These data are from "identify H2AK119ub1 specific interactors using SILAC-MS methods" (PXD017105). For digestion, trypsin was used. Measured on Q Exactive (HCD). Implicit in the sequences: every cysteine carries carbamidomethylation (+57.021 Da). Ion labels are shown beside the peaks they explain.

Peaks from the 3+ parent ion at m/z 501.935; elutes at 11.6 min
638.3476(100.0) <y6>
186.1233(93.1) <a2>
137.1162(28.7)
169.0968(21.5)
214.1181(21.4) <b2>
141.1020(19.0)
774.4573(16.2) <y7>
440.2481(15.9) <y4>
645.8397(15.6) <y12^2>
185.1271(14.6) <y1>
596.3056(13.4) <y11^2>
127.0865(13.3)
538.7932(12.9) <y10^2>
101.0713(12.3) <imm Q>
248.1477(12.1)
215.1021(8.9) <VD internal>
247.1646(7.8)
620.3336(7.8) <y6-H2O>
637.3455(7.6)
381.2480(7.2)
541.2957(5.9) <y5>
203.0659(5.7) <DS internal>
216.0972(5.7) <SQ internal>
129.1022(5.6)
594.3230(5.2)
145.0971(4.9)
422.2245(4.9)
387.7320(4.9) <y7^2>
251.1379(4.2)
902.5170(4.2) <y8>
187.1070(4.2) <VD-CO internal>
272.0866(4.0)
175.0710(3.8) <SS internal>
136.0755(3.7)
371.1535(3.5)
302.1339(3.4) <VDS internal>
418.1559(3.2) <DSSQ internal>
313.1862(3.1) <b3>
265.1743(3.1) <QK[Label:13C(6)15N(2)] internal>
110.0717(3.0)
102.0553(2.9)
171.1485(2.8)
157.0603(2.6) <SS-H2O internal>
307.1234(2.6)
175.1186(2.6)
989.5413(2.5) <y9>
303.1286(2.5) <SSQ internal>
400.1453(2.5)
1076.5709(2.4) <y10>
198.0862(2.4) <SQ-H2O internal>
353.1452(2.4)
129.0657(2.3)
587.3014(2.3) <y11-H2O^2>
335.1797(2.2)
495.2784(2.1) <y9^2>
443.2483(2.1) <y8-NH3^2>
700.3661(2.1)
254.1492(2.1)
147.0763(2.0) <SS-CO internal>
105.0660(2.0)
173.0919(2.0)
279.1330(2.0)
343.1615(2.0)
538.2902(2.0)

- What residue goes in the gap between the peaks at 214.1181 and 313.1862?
  They sit 99.0681 apart, and that matches valine (V) (residue mass 99.0684).

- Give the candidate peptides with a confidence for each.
  NVVDSSQK[Label:13C(6)15N(2)]PTPSAR[Label:13C(6)15N(4)] (99%)

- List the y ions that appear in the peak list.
  y1, y4, y5, y6, y7, y8, y9, y10, y11 and y12.

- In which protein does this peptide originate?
  Histone-lysine N-methyltransferase 2A (KMT2A, Q03164), residues 1236 to 1249.